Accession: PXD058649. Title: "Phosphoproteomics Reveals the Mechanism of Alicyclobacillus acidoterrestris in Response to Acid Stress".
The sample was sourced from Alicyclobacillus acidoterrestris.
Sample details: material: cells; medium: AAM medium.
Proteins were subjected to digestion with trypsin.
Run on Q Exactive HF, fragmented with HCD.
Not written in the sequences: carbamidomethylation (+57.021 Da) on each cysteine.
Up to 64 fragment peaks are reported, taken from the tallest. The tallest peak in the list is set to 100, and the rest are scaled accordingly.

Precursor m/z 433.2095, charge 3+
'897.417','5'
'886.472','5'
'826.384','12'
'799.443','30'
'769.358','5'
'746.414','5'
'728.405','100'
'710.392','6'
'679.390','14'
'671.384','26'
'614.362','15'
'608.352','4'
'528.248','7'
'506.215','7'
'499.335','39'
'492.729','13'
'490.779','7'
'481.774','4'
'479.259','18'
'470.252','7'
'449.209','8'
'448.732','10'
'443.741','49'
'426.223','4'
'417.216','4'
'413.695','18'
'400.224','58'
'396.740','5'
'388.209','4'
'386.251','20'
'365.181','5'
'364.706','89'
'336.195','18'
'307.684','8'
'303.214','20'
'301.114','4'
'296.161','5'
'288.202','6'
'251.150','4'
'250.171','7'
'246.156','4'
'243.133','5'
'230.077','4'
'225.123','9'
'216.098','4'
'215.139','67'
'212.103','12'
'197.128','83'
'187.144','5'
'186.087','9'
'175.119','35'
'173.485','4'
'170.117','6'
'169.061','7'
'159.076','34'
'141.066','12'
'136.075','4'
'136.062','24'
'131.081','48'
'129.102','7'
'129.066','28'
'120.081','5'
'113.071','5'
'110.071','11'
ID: EIASAGGDLT(ph)KR
Conf.: 0.99
Calculated monoisotopic mass: 1296.6075 Da
Error: -0.6 ppm
Share of listed intensity explained: 75%
Bonds covered: 7 of 11
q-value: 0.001
From protein: Methyl-accepting chemotaxis protein (K1I37_16155, T0BDN8)
Marked peaks:
internal AG: 129.066
internal AS-CO: 131.081
internal AS-H2O: 141.066
internal AS: 159.076
y1: 175.119
internal AGG: 186.087
a2: 215.139
internal SAG: 216.098
b2-H2O: 225.123
internal GGD: 230.077
b2: 243.133
y4-H3PO4^2: 250.171
b3-H2O: 296.161
internal AGGD: 301.114
y2: 303.214
y5-H3PO4^2: 307.684
y6-H3PO4^2: 336.195
y7-H3PO4^2: 364.706
y3-H3PO4: 386.251
y8-H3PO4^2: 400.224
y7^2: 413.695
y9-H3PO4^2: 443.741
y8^2: 449.209
y10-H3PO4^2: 479.259
y9^2: 492.729
y4-H3PO4: 499.335
y10^2: 528.248
y5-H3PO4: 614.362
y6-H3PO4: 671.384
y7-H3PO4: 728.405
y6: 769.358
y8-H3PO4: 799.443
y7: 826.384
y9-H3PO4: 886.472
y8: 897.417